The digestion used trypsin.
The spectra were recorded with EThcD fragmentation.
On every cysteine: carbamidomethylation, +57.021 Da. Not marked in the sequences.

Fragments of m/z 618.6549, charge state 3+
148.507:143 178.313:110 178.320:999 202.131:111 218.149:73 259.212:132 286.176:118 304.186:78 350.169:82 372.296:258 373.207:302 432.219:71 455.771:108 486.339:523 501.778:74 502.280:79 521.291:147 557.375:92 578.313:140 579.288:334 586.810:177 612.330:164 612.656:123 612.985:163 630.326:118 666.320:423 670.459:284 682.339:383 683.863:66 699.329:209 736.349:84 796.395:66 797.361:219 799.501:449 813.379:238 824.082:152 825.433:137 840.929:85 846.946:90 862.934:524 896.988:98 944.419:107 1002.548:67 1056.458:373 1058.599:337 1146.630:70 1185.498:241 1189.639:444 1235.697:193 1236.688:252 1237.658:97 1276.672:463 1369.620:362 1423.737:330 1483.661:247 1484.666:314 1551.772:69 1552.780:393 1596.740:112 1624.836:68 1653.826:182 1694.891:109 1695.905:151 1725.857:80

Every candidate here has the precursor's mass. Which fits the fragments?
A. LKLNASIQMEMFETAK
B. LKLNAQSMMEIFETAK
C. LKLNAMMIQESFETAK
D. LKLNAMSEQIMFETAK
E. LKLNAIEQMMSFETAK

It's E: LKLNAIEQMMSFETAK. Ion types: b, y, c and z; matched: 17 for A, 17 for B, 21 for C, 17 for D and 31 for E.

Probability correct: 0.99
Annotation:
z2 202.131
y2 218.149
c2 259.212
z3+H 304.186
c3 372.296
z4 432.219
b8²⁺ 455.771
c4 486.339
b9²⁺ 521.291
c5 557.375
z5 579.288
b10²⁺ 586.810
b11²⁺ 630.326
z6 666.320
c6 670.459
y6 682.339
z7 797.361
c7 799.501
y7 813.379
c15²⁺ 862.934
y8 944.419
z9 1056.458
c9 1058.599
z10 1185.498
c10 1189.639
c11 1276.672
z12 1369.620
c12 1423.737
z13 1483.661
z13+H 1484.666
c13-H 1551.772
c13 1552.780
z14 1596.740
c14 1653.826
z15+H 1725.857